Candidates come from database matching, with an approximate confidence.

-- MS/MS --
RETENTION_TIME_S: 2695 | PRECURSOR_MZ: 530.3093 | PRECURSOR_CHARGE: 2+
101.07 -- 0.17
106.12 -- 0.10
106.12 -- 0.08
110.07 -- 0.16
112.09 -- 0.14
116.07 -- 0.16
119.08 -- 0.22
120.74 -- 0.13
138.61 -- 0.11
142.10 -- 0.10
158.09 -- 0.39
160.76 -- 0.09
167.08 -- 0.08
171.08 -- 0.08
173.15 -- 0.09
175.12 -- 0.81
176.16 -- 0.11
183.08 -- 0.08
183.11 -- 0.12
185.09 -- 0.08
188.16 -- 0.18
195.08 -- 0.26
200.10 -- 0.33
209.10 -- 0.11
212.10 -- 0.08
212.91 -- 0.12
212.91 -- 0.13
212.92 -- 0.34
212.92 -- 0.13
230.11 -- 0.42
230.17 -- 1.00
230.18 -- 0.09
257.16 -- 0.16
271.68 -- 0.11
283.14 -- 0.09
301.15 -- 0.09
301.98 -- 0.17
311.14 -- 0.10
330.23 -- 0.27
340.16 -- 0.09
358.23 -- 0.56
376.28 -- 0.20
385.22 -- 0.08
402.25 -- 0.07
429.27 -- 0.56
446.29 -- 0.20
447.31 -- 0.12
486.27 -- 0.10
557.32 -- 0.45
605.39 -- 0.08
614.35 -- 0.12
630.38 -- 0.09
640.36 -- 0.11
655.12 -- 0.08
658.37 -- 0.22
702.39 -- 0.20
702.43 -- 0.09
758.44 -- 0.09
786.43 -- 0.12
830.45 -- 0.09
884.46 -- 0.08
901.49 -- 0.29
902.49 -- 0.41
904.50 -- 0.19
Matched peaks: 175.12 y1; 402.25 y3; 702.39 y6; 358.23 b1; 429.27 b2; 557.32 b3; 658.37 b4; 786.43 b5; 158.09 y1-17; 257.16 y2-17; 385.22 y3-17; 486.27 y4-17; 640.36 b4-18; 330.23 a1; 630.38 a4; 758.44 a5; 283.14 AQT-18 internal; 301.15 AQT internal; 101.07 Imm-Q; 112.09 Imm-R-17; 230.17 cleaved tag
Sequence: (+229.16)-QAQTQVR
Match probability: 95%
Explained intensity: 47%; Bonds covered: 6 of 6; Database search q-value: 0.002; Protein: Flap endonuclease 1 (Fen1, Q7K7A9); Species: Drosophila melanogaster; Measured neutral mass: 1058.604 Da; Order not shown by the fragments: none

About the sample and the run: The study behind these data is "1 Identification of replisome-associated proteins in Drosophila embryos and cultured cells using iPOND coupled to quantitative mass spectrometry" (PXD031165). Biological source: Drosophila melanogaster. The sample: material: whole embryos; time: 3-5 h after egg laying (post-MZT); extract: iPOND streptavidin pull-down of EdU-labelled nascent chromatin; multiplexed conditions: EdU pulse and thymidine chase replicates. The digest was prepared with trypsin. Ion dissociation was performed by HCD.